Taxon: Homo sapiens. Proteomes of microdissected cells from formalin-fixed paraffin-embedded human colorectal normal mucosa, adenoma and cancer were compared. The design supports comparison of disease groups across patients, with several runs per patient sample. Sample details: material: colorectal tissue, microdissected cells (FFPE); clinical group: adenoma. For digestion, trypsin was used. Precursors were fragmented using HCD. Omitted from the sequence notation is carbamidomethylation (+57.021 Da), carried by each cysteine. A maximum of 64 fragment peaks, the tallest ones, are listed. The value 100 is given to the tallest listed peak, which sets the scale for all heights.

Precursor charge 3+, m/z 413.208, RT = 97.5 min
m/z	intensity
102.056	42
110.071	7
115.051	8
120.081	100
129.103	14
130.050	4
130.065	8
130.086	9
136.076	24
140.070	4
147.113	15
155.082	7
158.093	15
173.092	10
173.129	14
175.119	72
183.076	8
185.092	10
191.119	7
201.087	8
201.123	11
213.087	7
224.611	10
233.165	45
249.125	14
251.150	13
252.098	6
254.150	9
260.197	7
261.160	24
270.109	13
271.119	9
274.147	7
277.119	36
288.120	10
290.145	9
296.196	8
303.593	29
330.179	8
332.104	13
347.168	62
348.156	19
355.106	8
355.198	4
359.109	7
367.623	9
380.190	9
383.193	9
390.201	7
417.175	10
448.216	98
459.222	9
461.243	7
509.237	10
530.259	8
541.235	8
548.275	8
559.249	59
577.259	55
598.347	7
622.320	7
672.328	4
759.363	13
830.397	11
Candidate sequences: {"LFEASIETGDR": 0.99}
Mods: none
Monoisotopic mass: 1236.5986 Da
Organism: Homo sapiens
Precursor neutral mass: 1236.602 Da
Order not shown by the fragments: L1-F2
Annotation: 175.119 is y1; 290.145 is y2; 347.168 is y3; 448.216 is y4; 224.611 is y4++; 577.259 is y5; 261.160 is b2; 390.201 is b3; 461.243 is b4; 548.275 is b5; 158.093 is y1-NH3; 559.249 is y5-H2O; 672.328 is y6-H2O; 759.363 is y7-H2O; 380.190 is y7-H2O++; 830.397 is y8-H2O; 530.259 is b5-H2O; 233.165 is a2; 173.092 is int EA-CO; 173.129 is int SI-CO; 183.076 is int EA-H2O; 201.087 is int EA; 201.123 is int SI; 249.125 is int FE-CO; 270.109 is int EAS-H2O; 277.119 is int FE; 288.120 is int EAS; 348.156 is int FEA; 102.056 is imm. E; 120.081 is imm. F